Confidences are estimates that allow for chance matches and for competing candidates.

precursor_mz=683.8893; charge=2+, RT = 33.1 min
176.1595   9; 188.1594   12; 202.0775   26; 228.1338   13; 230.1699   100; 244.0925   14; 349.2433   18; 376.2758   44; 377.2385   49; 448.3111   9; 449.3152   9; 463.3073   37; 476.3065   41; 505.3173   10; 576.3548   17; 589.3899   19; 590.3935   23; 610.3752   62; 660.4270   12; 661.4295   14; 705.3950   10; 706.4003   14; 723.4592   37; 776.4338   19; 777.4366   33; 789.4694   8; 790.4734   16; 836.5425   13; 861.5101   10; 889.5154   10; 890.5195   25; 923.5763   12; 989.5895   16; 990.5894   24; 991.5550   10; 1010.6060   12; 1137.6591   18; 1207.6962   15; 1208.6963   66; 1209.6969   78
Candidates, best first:
  INESSLLFSK(tmt) - confident, 99%
Calculated monoisotopic mass: 1365.7707 Da | Precursor error: -4.8 ppm | Intensity explained: 34% | Bonds covered: 8 of 9 | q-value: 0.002 | Protein match: Methionine--tRNA ligase (metG, A0A411DLZ0) | Position in protein: 529-538
Fragment annotation: 228.1338 = b2 | 230.1699 = intact tag | 376.2758 = y1 | 463.3073 = y2 | 610.3752 = y3 | 723.4592 = y4 | 836.5425 = y5 | 923.5763 = y6 | 1010.6060 = y7

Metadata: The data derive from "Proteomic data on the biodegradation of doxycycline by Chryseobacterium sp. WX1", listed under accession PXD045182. Material from Chryseobacterium sp. P567 was analysed. Conditions of this sample: strain: WX1; material: cells; time: 24 h; medium: doxycycline degradation medium. Peptides were produced with trypsin as the protease. Acquired on Orbitrap Exploris 480 with HCD.